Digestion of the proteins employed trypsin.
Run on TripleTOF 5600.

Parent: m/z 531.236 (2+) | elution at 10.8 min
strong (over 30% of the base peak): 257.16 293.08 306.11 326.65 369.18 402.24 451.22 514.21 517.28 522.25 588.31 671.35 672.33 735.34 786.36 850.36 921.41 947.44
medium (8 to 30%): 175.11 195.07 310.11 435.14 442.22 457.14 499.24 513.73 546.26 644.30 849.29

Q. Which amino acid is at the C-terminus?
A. Residue: arginine (R).

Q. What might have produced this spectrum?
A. NPDM[+15.9949]ADQVR
How sure: high

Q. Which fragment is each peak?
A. 402.24 -> y3; 588.31 -> y5; 735.34 -> y6; 947.44 -> y8; 257.16 -> y2-NH3; 850.36 -> y7; 517.28 -> y4; 195.07 -> b2-NH3; 310.11 -> b3-NH3; 457.14 -> b4-NH3; 499.24 -> parent-CH4SO++

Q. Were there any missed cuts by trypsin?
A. The peptide contains none.

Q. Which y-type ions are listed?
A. y3, y4, y5, y6, y7 and y8.